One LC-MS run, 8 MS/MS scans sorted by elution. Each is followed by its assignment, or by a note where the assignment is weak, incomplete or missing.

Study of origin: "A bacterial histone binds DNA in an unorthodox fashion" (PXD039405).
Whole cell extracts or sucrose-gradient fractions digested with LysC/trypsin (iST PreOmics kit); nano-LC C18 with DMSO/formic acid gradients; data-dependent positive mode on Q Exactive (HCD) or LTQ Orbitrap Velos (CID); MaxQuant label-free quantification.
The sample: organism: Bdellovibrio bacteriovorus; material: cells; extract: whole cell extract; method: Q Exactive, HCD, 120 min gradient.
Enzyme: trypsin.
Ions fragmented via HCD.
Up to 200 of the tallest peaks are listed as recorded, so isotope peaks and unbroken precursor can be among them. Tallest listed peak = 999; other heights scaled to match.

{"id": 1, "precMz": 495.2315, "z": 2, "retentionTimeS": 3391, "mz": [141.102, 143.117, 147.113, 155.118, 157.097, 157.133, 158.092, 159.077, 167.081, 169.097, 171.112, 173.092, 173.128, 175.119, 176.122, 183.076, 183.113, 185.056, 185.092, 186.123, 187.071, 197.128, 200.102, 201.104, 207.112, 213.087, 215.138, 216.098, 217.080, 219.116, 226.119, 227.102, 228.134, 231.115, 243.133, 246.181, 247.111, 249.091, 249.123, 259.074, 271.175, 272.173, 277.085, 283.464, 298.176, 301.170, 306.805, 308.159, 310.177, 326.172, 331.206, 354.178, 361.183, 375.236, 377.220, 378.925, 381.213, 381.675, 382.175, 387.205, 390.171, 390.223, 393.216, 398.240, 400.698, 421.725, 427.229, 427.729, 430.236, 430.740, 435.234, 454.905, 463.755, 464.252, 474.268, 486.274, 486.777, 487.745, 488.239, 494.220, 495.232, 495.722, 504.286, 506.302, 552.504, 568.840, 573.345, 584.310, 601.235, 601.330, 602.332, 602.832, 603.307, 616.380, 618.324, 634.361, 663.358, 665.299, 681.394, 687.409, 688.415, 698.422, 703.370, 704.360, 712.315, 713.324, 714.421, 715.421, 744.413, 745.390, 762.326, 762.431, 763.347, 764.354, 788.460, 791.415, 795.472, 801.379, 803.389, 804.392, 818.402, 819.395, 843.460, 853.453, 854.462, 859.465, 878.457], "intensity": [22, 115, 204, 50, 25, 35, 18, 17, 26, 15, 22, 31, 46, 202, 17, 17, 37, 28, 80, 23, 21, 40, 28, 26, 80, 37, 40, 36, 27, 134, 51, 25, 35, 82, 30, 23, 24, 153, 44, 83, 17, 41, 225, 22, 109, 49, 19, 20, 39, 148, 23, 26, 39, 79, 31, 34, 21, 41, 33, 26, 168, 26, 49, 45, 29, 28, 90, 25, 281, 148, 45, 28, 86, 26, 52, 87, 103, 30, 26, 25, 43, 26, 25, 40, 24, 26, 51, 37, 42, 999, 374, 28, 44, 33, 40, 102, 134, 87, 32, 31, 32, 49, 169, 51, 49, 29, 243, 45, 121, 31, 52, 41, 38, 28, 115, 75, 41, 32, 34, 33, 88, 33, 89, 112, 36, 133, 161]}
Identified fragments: 175.119 is y1 +R | 375.236 is y3 +VT | 504.286 is y4 +E | 601.330 is y5 +P | 301.170 is y5^2 | 159.077 is b2 +TG | 158.092 is y1-NH3 | 486.274 is y4-H2O | 584.310 is y5-NH3 | 495.232 is parent^2 | 176.122 is y1 13C | 602.332 is y5 13C
First choice: TGDDPEVTR
ID confidence: toss-up
Alternative assignments: none

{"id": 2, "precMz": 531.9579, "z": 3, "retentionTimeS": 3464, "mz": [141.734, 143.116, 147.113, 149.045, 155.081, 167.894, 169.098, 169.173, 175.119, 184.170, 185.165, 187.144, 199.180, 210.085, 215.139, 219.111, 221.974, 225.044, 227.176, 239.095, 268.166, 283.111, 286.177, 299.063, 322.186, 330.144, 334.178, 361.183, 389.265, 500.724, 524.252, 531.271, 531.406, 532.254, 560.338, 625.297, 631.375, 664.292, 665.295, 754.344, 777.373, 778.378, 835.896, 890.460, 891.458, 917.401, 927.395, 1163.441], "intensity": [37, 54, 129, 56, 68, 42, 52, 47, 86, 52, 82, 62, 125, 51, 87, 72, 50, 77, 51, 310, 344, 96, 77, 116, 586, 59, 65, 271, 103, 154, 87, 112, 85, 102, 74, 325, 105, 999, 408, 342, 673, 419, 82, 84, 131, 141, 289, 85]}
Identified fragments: none
First choice: unassigned

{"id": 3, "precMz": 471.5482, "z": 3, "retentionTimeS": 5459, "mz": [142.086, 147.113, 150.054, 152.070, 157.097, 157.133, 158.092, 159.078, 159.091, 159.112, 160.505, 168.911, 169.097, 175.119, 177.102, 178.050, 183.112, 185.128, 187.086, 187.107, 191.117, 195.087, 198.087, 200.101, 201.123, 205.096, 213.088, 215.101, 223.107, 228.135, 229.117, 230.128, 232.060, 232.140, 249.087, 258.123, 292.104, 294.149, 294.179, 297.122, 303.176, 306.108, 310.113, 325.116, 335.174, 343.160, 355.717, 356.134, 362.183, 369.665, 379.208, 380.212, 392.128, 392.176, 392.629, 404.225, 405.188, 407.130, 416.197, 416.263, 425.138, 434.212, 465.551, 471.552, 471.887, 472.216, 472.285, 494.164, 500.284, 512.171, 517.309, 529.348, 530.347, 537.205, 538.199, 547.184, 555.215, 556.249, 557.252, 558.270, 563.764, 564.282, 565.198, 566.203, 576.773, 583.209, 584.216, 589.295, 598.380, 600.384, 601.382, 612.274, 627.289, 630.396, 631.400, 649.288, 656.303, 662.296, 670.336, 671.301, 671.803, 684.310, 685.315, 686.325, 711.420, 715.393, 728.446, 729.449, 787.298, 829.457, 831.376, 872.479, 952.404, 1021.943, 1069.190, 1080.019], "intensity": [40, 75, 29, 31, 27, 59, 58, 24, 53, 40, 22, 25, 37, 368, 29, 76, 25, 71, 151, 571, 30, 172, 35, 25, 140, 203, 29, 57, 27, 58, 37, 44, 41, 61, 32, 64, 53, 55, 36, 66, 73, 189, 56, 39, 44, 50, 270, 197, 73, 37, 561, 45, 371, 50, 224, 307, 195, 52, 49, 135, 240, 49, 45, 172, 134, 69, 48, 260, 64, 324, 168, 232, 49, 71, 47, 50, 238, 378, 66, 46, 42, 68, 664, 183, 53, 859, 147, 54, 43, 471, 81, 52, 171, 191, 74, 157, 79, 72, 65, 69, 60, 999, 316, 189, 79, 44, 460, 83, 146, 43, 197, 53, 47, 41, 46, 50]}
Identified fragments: none
First choice: no reliable match

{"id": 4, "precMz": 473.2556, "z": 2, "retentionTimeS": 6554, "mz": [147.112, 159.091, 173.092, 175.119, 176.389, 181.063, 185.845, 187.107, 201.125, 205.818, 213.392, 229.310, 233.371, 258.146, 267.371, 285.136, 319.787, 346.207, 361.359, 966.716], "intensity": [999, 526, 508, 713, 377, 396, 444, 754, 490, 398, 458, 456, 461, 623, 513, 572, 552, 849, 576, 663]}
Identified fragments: none
First choice: not identified

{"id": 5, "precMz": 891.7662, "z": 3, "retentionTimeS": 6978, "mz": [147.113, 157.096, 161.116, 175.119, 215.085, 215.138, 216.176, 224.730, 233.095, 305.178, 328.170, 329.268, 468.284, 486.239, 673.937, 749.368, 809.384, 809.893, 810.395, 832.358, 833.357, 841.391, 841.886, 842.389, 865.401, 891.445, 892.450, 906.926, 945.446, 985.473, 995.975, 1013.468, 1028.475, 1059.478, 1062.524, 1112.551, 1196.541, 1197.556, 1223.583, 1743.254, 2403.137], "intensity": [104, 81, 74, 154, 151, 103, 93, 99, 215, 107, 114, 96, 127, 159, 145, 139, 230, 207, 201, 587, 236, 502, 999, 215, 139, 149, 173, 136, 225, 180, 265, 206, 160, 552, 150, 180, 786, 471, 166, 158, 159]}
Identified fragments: none
First choice: unidentified

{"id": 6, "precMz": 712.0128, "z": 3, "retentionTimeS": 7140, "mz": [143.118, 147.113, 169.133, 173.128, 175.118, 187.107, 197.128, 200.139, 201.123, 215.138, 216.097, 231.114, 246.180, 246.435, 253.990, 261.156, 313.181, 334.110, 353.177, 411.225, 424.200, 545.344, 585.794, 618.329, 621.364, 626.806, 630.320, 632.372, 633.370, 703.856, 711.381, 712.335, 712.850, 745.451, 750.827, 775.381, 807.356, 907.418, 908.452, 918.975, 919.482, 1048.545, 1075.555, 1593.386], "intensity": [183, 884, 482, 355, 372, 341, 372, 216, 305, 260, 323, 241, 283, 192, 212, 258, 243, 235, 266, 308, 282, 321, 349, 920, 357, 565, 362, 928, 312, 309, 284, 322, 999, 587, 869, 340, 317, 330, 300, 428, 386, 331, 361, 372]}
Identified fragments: none
First choice: no peptide assigned

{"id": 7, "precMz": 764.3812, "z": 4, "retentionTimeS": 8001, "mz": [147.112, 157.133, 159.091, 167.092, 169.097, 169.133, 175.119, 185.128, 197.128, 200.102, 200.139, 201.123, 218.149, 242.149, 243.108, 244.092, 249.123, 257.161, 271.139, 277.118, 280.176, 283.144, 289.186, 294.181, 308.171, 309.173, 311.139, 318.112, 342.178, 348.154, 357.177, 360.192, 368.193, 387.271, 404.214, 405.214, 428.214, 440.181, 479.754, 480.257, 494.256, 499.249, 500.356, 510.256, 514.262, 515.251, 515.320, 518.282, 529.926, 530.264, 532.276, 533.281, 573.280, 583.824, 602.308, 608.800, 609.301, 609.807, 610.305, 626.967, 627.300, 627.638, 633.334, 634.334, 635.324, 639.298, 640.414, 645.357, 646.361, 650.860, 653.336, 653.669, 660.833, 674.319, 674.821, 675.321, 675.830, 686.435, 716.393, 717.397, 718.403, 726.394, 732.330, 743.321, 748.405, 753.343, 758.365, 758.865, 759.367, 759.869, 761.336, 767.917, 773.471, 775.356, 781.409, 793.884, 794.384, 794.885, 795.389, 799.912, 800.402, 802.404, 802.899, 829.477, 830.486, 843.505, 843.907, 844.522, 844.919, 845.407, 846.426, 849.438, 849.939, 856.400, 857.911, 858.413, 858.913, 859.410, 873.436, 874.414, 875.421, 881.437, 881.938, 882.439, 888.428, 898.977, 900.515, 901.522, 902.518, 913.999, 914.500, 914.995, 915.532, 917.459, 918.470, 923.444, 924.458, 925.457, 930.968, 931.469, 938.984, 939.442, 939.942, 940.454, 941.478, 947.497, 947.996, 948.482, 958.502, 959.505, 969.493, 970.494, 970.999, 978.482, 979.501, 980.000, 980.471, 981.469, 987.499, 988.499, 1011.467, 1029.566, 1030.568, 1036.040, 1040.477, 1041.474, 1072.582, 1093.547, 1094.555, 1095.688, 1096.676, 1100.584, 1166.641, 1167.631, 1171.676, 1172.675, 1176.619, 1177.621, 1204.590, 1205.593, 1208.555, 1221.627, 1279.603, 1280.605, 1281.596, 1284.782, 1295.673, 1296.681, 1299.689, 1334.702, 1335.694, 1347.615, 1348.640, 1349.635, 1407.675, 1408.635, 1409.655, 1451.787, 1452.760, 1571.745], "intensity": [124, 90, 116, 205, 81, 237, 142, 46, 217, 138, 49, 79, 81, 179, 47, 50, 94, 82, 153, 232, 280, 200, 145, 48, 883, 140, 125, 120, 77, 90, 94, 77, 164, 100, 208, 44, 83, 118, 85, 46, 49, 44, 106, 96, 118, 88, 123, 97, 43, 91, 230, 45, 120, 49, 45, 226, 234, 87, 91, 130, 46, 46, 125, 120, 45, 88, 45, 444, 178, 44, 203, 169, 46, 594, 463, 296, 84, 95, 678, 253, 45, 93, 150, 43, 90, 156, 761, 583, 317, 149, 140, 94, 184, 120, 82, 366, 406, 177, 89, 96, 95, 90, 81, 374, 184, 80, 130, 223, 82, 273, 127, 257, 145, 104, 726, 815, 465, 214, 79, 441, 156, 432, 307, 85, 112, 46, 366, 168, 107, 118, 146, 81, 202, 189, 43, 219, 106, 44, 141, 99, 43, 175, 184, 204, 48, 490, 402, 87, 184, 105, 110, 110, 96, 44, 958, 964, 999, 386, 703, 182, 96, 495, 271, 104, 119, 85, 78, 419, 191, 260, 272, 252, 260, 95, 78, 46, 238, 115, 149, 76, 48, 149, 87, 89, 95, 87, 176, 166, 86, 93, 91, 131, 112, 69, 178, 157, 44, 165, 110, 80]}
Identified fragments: none
First choice: unassigned

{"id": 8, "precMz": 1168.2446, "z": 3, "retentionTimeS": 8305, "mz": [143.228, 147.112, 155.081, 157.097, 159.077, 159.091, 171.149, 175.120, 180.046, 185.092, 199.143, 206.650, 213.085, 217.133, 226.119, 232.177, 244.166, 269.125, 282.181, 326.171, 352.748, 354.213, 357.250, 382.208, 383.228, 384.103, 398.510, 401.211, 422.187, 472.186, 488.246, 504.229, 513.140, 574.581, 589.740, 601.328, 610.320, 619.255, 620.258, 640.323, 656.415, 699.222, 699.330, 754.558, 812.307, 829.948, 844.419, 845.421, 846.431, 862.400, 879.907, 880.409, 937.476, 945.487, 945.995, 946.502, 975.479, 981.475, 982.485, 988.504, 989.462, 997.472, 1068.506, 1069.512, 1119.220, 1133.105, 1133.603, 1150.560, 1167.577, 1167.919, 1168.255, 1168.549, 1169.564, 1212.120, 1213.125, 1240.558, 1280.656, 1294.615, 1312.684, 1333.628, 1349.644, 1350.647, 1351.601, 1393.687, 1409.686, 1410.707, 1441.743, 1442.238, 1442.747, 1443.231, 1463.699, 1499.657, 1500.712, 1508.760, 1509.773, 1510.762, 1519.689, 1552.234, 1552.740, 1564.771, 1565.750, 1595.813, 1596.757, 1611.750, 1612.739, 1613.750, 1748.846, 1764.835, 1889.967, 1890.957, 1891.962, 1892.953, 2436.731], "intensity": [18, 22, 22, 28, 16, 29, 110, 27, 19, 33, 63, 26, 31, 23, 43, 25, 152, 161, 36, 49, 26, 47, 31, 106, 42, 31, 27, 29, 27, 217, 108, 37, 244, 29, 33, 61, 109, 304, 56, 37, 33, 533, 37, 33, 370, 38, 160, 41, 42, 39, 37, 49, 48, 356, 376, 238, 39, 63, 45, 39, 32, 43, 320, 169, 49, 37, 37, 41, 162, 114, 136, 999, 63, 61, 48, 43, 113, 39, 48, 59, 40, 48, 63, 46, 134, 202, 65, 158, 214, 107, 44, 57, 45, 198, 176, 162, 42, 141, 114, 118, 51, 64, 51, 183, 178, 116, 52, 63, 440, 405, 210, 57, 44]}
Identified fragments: 175.120 is y1 +R | 401.211 is y3 +PE | 488.246 is y4 +S | 601.328 is y5 +I | 844.419 is y7 +NE | 981.475 is y8 +H | 1068.506 is y9 +S | 1280.656 is y11 +LV | 1409.686 is y12 +E | 1508.760 is y13 +V | 1889.967 is y17 | 945.487 is y17^2 | 1565.750 is y29^2 | 1150.560 is y10-NH3 | 217.133 is a2 | 269.125 is internal PGN | 382.208 is internal PGNI | 610.320 is internal PGNIVE | 845.421 is y7 13C | 846.431 is y7 13C2 | 945.995 is y17^2 13C | 946.502 is y17^2 13C2 | 982.485 is y8 13C | 1069.512 is y9 13C | 1509.773 is y13 13C | 1890.957 is y17 13C | 1891.962 is y17 13C2 | 1892.953 is y17 13C3
First choice: FPQM[Oxidation]DPYSLSAGGFVPGNIVELVSHNEISPER
ID confidence: very likely
Alternative assignments: none
PTMs: oxidation on M4 | Chemical formula: C156H236N40O50S | Mass error: +7.0 ppm | Intensity explained: 36% | Taxon: Bdellovibrio bacteriovorus